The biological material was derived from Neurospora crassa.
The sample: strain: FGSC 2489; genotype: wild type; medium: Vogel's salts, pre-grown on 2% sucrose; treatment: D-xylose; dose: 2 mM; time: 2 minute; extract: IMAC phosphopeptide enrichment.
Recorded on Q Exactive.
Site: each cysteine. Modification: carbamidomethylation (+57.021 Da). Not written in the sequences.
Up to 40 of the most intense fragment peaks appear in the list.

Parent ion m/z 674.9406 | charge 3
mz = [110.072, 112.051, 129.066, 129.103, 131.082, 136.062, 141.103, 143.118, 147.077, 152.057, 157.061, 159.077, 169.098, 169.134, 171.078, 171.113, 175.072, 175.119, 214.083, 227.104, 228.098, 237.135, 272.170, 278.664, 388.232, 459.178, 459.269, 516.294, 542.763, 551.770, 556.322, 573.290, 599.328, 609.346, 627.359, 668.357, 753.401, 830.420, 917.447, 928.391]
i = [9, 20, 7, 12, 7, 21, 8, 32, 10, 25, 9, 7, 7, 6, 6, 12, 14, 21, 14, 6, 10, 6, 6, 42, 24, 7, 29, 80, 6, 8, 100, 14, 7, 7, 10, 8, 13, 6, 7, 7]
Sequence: unidentified
Precursor neutral mass: 2021.800 Da